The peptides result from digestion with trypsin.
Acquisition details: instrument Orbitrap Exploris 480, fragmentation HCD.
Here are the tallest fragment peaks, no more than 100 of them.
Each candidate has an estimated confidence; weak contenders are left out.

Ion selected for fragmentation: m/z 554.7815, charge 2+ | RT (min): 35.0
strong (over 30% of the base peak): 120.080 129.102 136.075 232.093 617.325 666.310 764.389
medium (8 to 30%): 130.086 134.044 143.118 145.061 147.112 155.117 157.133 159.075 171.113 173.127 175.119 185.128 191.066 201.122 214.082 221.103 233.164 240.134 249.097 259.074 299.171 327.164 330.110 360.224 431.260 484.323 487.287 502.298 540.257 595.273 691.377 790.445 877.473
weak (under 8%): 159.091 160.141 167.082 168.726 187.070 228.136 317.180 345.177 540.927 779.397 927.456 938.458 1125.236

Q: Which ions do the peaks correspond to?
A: y1 147.11; y3 360.22; y4 431.26; y5 502.30; y6 617.33; y7 764.39; y8 877.47; b2 145.06; b3 232.09; b4 345.18; y1-H2O 129.10; y1-NH3 130.09; b3-H2O 214.08; b4-H2O 327.16; a4 317.18; int DA-CO 159.08; int SI-CO 173.13; int DA 187.07; int SI 201.12; immonium F 120.08

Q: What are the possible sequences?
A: SGSIFDAANVK [90%]

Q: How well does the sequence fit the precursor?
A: The computed m/z is 554.7853; the error is therefore -6.8 ppm.

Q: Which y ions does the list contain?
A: y1, y3, y4, y5, y6, y7 and y8.

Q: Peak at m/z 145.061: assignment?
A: The peak at m/z 145.061 is the ion b2, which here means the first 2 residues (SG), charge 1+.